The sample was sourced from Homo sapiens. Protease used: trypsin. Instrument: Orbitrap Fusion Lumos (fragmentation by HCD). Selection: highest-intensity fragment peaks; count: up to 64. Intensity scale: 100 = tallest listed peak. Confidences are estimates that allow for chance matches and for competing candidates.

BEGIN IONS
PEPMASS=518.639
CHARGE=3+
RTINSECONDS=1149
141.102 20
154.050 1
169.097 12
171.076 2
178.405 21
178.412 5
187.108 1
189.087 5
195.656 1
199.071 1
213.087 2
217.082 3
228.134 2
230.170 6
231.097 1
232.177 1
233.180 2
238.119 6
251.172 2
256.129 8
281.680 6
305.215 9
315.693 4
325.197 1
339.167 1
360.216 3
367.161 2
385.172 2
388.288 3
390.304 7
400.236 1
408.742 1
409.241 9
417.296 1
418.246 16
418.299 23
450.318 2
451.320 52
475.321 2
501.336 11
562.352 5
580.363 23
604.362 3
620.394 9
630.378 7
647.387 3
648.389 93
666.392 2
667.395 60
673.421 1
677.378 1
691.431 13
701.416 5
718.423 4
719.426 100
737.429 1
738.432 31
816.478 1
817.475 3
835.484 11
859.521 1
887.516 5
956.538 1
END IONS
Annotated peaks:
451.320  y1
580.363  y2
667.395  y3
738.432  y4
835.484  y5
418.246  y5^2
418.299  b1
648.389  b3
719.426  b4
816.478  b5
887.516  b6
562.352  y2-18
281.680  y2-18^2
325.197  y3-18^2
817.475  y5-18
409.241  y5-18^2
501.336  b2-18
630.378  b3-18
701.416  b4-18
956.538  b7-18
390.304  a1
620.394  a3
691.431  a4
859.521  a6
141.102  internal AP-28
169.097  internal AP
189.087  internal SE-28
199.071  internal SE-18
213.087  internal TE-18
217.082  internal SE
231.097  internal TE
238.119  internal PAS-18
256.129  internal PAS
385.172  internal PASE
305.215  whole tag
Sequences that fit:
1) (+304.21)-ITEAPASEK(+304.21) [99%]
PTMs: a TMTpro tag on the N-terminus and a TMTpro tag on K9 | Monoisotopic mass: 1552.8958 Da | Backbone bonds with an ion: 7 of 8 | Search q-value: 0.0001 | Source protein: High mobility group nucleosome-binding domain-containing protein 5 (HMGN5, P82970) | Species: Homo sapiens | Measured neutral mass: 1552.895 Da | Residues the ladder does not order: T2-E3